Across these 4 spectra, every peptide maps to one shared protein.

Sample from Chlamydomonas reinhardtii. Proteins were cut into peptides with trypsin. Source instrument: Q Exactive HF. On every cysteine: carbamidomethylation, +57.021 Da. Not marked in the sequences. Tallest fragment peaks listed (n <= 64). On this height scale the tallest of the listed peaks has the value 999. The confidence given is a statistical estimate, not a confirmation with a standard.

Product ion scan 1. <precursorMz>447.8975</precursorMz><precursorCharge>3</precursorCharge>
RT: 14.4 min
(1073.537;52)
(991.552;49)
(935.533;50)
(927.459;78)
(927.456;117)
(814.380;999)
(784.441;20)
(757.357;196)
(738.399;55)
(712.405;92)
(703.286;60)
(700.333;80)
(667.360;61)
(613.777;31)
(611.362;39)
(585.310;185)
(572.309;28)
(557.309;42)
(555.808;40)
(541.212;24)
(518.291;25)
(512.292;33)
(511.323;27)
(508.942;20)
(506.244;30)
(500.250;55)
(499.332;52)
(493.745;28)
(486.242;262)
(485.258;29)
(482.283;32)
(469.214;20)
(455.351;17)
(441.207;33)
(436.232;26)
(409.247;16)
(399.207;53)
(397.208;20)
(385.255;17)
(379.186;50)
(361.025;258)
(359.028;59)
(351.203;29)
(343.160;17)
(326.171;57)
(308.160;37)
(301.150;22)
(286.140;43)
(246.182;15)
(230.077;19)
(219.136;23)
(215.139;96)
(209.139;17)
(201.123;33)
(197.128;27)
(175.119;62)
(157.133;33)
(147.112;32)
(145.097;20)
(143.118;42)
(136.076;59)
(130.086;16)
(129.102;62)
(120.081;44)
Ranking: {"ELTALGGDVSHSR": 0.99}
Ion assignments: y8 814.380, y4 486.242, y7 757.357, y5 585.310, a2 215.139, y6 700.333, y9 927.459, y1 175.119, b3-H2O 326.171, y3 399.207, y7++ 379.186, y4-NH3 469.214, b4-H2O 397.208, internal-GGD 230.077, internal-LGGD 343.160

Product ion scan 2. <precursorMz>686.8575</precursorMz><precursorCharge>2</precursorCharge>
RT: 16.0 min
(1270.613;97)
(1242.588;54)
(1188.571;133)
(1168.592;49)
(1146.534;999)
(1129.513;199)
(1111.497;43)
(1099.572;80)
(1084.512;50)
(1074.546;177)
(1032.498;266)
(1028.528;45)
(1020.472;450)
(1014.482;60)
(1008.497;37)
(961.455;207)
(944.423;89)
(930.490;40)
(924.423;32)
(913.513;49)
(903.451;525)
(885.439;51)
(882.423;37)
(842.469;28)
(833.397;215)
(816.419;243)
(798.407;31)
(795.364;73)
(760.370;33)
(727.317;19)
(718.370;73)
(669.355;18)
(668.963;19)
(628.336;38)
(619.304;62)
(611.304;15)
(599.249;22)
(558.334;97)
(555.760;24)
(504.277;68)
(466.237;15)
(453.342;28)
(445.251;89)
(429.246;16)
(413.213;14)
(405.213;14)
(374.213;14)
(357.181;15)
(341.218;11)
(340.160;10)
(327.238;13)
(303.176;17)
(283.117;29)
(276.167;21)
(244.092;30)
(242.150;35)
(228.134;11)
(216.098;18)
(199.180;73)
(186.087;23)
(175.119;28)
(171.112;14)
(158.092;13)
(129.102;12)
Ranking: {"LINESEEIAAQR": 0.99}
Ion assignments: y10 1146.534, y8 903.451, y9 1032.498, y7 816.419, y10-NH3 1129.513, y5 558.334, y4 445.251, a2 199.180, y9-H2O 1014.482, y11-NH3 1242.588, y8-H2O 885.439, y7-H2O 798.407, internal-NE 244.092, y1 175.119, internal-NE-CO 216.098, y2 303.176, y3 374.213, y1-NH3 158.092, b3 341.218, internal-IN 228.134
Probably mixed in: NANLQDVDVETR, charge 2, m/z 687.33; its peaks: b2 186.087, y2 276.167, b4 413.213, y4 504.277, y5 619.304, y6 718.370, y7 833.397, y8 961.455, y9 1074.546

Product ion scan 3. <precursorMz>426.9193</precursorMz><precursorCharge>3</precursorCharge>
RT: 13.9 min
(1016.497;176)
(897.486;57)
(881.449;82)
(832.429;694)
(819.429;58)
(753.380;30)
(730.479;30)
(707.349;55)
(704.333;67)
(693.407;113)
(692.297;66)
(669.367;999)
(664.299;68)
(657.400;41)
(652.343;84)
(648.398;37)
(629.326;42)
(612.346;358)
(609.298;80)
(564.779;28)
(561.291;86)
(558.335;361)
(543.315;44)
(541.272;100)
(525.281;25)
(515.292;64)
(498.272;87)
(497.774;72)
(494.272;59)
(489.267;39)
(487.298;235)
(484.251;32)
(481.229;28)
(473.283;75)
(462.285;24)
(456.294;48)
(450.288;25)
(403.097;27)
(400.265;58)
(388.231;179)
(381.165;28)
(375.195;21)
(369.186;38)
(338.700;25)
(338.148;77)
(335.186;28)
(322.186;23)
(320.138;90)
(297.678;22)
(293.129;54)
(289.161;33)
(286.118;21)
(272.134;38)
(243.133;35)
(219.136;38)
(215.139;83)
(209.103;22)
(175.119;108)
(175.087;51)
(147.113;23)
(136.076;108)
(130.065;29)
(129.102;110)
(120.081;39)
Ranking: {"LKHGWVAVVNR": 0.99}
Ion assignments: y5 558.335, y4 487.298, y3 388.231, y1 175.119, y6 657.400, y2-NH3 272.134, y2 289.161

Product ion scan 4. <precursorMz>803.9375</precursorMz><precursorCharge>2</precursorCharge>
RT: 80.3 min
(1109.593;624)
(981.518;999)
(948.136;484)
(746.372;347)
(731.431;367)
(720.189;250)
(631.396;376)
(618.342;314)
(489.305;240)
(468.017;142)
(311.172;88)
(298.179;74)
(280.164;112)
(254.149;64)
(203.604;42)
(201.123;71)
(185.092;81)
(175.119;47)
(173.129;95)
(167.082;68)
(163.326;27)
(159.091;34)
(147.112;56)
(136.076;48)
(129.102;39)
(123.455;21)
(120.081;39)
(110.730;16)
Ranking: {"SLPSIQSYIEGTIAK": 0.99}
Ion assignments: y9 981.518, y10 1109.593, y7 731.431, y6 618.342, y5 489.305, b3-H2O 280.164, a2 173.129, internal-PS 185.092, b3 298.179, b2 201.123, internal-PS-H2O 167.082, y1 147.112, imm(Y) 136.076, y1-H2O 129.102

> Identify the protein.
Dynamin-related GTPase (CHLRE_05g245950v5, A0A2K3DS62).

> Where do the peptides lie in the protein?
LKHGWVAVVNR (236-246), SLPSIQSYIEGTIAK (300-314), ELTALGGDVSHSR (318-330), LINESEEIAAQR (596-607).

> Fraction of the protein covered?
The peptides cover 51 of the 628 residues, i.e. 8%.